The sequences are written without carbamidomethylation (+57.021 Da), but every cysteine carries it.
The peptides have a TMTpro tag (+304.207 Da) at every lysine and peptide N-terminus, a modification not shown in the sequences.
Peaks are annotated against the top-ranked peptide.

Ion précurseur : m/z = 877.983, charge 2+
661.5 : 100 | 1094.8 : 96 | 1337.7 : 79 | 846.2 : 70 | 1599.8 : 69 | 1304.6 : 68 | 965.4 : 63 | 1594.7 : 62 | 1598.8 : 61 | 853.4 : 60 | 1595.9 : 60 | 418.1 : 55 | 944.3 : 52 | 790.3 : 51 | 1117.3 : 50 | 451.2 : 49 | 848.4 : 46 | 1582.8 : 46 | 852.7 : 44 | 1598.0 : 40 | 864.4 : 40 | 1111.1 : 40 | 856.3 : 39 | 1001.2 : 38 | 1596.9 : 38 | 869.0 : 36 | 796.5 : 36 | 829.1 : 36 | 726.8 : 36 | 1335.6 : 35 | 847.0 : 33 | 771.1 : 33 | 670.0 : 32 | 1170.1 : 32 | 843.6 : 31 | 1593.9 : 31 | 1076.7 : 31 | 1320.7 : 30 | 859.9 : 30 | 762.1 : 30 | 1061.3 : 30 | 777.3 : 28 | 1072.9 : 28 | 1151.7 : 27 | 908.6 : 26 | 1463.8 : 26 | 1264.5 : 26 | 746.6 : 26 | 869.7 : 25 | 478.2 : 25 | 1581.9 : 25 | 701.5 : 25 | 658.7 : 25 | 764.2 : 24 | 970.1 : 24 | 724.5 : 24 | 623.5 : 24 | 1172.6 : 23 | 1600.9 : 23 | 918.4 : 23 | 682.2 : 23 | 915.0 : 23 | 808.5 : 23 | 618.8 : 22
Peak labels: y1 (451.2), y3 (724.5), y5 (908.6), y6 (965.4), y7 (1094.8), y9 (1337.7), b1 (418.1), b3 (661.5), b4 (790.3), b6 (944.3), b9 (1304.6), prec-H2O++ (869.0), prec-NH3++ (869.7)
Top hit: LQDEGPSSWK
Probability: 99%
Calculated mass: 1753.9496 Da
Explained intensity: 29%
Bond coverage: 7 of 9
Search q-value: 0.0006
Order not fixed by the main ion series: Q2-D3, S8-W9

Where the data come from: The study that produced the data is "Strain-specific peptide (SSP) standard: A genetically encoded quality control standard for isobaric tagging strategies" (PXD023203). Sample: Mus musculus. A TMTpro 16-plex reference sample built from liver proteomes of eight genetically divergent mouse strains serves as a standard to measure reporter-ion interference, using peptides carrying strain-specific missense variants. The same mixed standard was injected in triplicate with three acquisition methods (high-resolution MS2, SPS-MS3, real-time-search MS3), each with and without FAIMS ion mobility. Mouse liver proteins digested with trypsin, peptides labelled with TMTpro 16-plex, pooled 1:1 across channels, C18 SPE; Orbitrap Eclipse LC-MS with hrMS2, SPS-MS3 or RTS-MS3 acquisition, with or without FAIMS. The sample: material: liver; mixed channels: liver from 8 mouse strains (129S1/SvImJ, A/J, C57BL/6J, CAST/EiJ, NOD/ShiLtJ, NZO/HlLtJ, PWK/PhJ, WSB/EiJ). The peptides come from proteins digested with trypsin. Fragmentation by CID; spectra measured on Orbitrap Eclipse. Fragment tolerance: 0.5 m/z.